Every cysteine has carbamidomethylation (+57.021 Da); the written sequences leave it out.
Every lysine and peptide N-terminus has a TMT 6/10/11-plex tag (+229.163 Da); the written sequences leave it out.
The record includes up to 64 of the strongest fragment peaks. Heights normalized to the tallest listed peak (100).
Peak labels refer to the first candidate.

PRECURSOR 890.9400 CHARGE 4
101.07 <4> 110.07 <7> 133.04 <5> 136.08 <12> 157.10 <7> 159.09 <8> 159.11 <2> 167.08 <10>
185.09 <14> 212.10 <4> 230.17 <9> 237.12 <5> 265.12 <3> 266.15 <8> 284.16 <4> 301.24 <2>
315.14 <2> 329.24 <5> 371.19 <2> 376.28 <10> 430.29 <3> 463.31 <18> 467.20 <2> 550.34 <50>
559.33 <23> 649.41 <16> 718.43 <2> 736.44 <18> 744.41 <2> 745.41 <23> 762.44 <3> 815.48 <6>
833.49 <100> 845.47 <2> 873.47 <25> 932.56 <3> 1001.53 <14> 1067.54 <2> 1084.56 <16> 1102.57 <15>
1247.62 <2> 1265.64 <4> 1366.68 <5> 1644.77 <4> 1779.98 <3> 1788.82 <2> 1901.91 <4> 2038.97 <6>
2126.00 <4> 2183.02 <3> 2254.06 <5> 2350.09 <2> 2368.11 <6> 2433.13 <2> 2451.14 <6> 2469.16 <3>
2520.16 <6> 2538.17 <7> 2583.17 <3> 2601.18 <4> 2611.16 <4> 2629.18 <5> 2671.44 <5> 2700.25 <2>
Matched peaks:
376.28  y1+
463.31  y2+
550.34  y3+
649.41  y4+
736.44  y5+
833.49  y6+
932.56  y7+
329.24  b1+
430.29  b2+
559.33  b3+
745.41  b4+
873.47  b5+
1001.53  b6+
1102.57  b7+
1265.64  b8+
1366.68  b9+
1644.77  b11+
1788.82  b13+
1901.91  b14+
2038.97  b15+
2126.00  b16+
2183.02  b17+
2254.06  b18+
2368.11  b19+
2469.16  b20+
2629.18  b21+
718.43  y5-H2O+
815.48  y6-H2O+
1084.56  b7-H2O+
1247.62  b8-H2O+
2350.09  b19-H2O+
2451.14  b20-H2O+
2611.16  b21-H2O+
301.24  a1+
845.47  a5+
2601.18  a21+
157.10  internal-PS-CO
167.08  internal-PS-H2O
185.09  internal-PS
237.12  internal-TY-CO
265.12  internal-TY
266.15  internal-VPS-H2O
284.16  internal-VPS
315.14  internal-WQ
371.19  internal-PSVS
101.07  imm. Q
110.07  imm. H
133.04  imm. C(cam)
136.08  imm. Y
159.09  imm. W
230.17  intact tag
Rank 1: VTEWQQTYTYDSGIHSGANTCVPSVSSK 99%
PTMs: only the fixed ones; Backbone bonds with an ion: 25 of 27; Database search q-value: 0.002; Protein match: Junction plakoglobin (JUP, P14923); Residues: 13-40; Neutral mass: 3559.731 Da; Stretches of unproven order: Y10-D11, S12-G13

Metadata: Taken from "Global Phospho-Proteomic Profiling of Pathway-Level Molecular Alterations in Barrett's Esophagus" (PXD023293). Organism of origin: Homo sapiens. Sample conditions: material: esophageal biopsy; multiplexed: Barrett's esophagus, paired adjacent normal and non-Barrett's control biopsies. Digest: trypsin. Instrument: Q Exactive HF-X. Multiply charged fragments may be listed at their singly charged m/z, since the data were charge-deconvoluted.